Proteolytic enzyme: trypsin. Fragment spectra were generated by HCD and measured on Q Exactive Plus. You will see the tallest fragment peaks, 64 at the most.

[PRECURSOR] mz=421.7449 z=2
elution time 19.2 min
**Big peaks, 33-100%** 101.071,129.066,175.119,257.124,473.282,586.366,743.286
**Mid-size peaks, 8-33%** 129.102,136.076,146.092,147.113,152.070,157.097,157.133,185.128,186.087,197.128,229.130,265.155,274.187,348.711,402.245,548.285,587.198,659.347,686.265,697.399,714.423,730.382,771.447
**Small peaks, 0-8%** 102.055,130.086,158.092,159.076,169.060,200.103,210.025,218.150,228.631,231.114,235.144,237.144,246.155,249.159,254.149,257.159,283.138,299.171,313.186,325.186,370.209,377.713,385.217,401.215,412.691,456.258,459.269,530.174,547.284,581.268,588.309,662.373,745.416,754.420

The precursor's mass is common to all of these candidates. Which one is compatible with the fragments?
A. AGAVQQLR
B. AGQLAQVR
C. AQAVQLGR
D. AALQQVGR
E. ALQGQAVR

The answer is B. Series b and y, matched ions: 6 for A, 11 for B, 6 for C, 3 for D and 8 for E.

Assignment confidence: 0.99
Peak annotations: 473.28 -> y4, 586.37 -> y5, 101.07 -> a2, 257.12 -> b3, 175.12 -> y1, 129.07 -> b2, 402.25 -> y3, 186.09 -> internal-GQ, 274.19 -> y2, 157.13 -> internal-LA-CO, 185.13 -> internal-LA, 697.40 -> y6-NH3, 714.42 -> y6, 771.45 -> y7, 229.13 -> a3, 257.16 -> y2-NH3, 754.42 -> y7-NH3, 200.10 -> internal-AQ, 456.26 -> y4-NH3, 313.19 -> internal-QLA, 158.09 -> y1-NH3, 370.21 -> b4, 385.22 -> y3-NH3, 228.63 -> y4-NH3++, 299.17 -> internal-GQL, 377.71 -> y7-NH3++, 237.14 -> y4++